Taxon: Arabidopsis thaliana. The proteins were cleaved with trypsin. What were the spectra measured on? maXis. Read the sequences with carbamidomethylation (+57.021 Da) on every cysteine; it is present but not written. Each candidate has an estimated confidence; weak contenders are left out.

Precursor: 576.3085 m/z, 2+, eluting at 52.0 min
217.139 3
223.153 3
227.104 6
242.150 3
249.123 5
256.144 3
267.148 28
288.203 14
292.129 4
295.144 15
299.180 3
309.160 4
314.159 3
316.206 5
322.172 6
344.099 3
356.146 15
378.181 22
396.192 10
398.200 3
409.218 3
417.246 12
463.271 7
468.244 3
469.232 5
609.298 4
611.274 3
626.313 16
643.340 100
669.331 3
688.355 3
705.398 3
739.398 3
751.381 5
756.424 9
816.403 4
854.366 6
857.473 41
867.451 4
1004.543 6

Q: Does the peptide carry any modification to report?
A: Negative.

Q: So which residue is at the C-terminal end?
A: R, arginine.

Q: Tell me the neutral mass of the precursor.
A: Take the m/z, subtract 1.00728, multiply what remains by 2, and you get 1150.602 Da.

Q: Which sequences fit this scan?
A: FFTIPEELR [0.99]

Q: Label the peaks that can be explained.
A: [(227.10, "internal-PE"), (249.12, "internal-FT"), (267.15, "a2"), (288.20, "y2"), (295.14, "b2"), (322.17, "y5 2+"), (356.15, "internal-PEE"), (378.18, "b3-H2O"), (396.19, "b3"), (417.25, "y3"), (469.23, "internal-IPEE"), (626.31, "y5-NH3"), (643.34, "y5"), (739.40, "y6-NH3"), (756.42, "y6"), (857.47, "y7"), (1004.54, "y8")]

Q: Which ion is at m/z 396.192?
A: The ion b3 gives the peak at m/z 396.192; it corresponds to the first 3 residues (FFT), charge 1+.

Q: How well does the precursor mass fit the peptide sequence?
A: Calculation gives m/z 576.3084, hence an error of +0.2 ppm.

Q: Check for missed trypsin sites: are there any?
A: It has none.